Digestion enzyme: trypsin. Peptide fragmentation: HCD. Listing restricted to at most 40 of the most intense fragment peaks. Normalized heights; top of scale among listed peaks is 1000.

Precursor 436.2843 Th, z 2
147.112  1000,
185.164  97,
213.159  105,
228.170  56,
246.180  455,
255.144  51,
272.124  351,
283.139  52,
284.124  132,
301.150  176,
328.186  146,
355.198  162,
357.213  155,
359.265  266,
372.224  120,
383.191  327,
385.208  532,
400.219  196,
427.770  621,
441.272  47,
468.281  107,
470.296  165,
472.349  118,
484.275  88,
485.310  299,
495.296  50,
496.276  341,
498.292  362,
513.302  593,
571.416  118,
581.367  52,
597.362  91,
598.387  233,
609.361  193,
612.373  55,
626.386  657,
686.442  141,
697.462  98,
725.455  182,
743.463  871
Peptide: KGDVILVK (prob. 0.99)
Mods: none | Chemical formula: C40H74N10O11 | Explained intensity: 87% | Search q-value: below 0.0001 | Measured neutral mass: 870.554 Da
Peak identities: y1 147.112, internal VI-CO 185.164, internal VI 213.159, y2-H2O 228.170, y2 246.180, internal GDV 272.124, b3-H2O 283.139, b3-NH3 284.124, b3 301.150, internal DVI 328.186, y3 359.265, a4 372.224, b4-NH3 383.191, internal GDVI 385.208, b4 400.219, precursor-NH3²⁺ 427.770, internal DVIL 441.272, y4 472.349, a5 485.310, b5-H2O 495.296, b5-NH3 496.276, b5 513.302, y5 571.416, a6 598.387, b6-NH3 609.361, b6 626.386, y6 686.442, a7 697.462, b7 725.455, y7 743.463